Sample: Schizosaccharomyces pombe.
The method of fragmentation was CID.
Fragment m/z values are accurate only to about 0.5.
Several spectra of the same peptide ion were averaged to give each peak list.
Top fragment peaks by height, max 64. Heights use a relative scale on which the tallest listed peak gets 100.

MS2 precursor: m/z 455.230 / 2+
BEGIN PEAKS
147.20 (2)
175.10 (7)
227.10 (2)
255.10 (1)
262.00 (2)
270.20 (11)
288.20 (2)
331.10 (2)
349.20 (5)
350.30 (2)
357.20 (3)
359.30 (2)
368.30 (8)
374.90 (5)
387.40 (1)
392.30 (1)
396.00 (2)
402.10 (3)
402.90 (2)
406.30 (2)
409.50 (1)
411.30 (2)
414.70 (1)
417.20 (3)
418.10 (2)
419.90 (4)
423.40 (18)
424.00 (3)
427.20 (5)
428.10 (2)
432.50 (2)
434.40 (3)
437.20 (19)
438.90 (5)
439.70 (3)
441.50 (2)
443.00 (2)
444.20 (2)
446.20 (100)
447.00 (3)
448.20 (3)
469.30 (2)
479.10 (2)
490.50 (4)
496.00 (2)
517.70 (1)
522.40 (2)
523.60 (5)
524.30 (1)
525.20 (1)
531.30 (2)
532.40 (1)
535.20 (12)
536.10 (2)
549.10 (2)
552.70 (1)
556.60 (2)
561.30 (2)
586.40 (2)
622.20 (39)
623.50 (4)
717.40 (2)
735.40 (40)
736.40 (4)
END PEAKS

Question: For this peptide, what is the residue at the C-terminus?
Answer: K, lysine.

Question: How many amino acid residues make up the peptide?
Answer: Number of residues: 9.

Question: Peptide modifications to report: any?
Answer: None.

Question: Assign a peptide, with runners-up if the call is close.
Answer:
1) SSLSSVSDK | 99%

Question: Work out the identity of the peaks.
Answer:
349.20: y3
535.20: y5
622.20: y6
735.40: y7
368.30: y7 2+
175.10: b2
561.30: b6
270.20: b3-H2O
357.20: b4-H2O
444.20: b5-H2O
446.20: parent-H2O 2+
350.30: y3 isotope
536.10: y5 isotope
736.40: y7 isotope

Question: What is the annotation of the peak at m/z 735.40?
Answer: It is y7 at m/z 735.40: the last 7 residues (LSSVSDK), charge 1+.

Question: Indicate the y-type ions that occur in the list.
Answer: y3, y5, y6 and y7.